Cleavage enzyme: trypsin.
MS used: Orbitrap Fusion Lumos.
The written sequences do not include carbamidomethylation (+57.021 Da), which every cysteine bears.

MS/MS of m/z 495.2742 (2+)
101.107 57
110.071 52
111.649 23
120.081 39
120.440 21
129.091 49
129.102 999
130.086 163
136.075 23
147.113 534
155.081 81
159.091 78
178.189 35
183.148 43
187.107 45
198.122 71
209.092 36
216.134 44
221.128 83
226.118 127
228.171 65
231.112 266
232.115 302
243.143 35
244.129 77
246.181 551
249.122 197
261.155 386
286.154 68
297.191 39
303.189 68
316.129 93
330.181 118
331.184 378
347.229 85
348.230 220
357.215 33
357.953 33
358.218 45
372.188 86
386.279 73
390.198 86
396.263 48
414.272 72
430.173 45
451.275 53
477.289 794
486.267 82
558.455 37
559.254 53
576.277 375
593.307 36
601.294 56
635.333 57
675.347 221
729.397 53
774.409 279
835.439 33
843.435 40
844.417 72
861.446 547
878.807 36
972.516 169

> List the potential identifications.
KSVVWENK
Estimated probability: 0.99
Also possible: -

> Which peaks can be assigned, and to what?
[(101.107, "a1"), (129.102, "y1-H2O"), (130.086, "y1-NH3"), (147.113, "y1"), (159.091, "imm. W"), (198.122, "b2-H2O"), (216.134, "b2"), (243.143, "y2-H2O"), (244.129, "y2-NH3"), (261.155, "y2"), (297.191, "b3-H2O"), (372.188, "y3-H2O"), (386.279, "a4"), (390.198, "y3"), (396.263, "b4-H2O"), (414.272, "b4"), (430.173, "internal-WEN"), (486.267, "precursor-H2O++"), (559.254, "y4-NH3"), (576.277, "y4"), (675.347, "y5"), (729.397, "b6"), (774.409, "y6"), (843.435, "b7"), (844.417, "y7-NH3"), (861.446, "y7")]

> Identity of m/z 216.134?
The m/z 216.134 peak is b2, meaning the first 2 residues (KS), charge 1+.

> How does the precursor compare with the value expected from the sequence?
The theoretical value, m/z 495.2744, yields a relative error of -0.3 ppm.

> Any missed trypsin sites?
Missed sites: 1, after K1.